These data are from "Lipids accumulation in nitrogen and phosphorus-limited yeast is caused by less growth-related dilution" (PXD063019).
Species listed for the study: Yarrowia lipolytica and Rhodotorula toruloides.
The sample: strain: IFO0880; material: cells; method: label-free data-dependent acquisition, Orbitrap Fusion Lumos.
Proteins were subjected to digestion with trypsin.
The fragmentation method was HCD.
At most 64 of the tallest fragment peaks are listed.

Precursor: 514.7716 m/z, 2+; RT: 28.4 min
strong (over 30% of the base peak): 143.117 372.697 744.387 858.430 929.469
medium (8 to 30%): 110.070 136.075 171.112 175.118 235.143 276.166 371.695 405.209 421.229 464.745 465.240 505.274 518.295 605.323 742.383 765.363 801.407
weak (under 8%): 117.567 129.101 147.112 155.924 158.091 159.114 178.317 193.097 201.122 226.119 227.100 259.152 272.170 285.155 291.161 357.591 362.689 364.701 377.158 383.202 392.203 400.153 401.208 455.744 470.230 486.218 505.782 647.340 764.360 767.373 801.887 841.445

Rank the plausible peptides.
* VAGGPELETR | high, 99%

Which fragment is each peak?
175.118 = y1, 276.166 = y2, 405.209 = y3, 518.295 = y4, 647.340 = y5, 744.387 = y6, 372.697 = y6++, 801.407 = y7, 401.208 = y7++, 858.430 = y8, 929.469 = y9, 465.240 = y9++, 171.112 = b2, 285.155 = b4, 158.091 = y1-NH3, 392.203 = y7-H2O++, 143.117 = a2, 227.100 = internal PE

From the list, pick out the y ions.
y1, y2, y3, y4, y5, y6, y7, y8 and y9.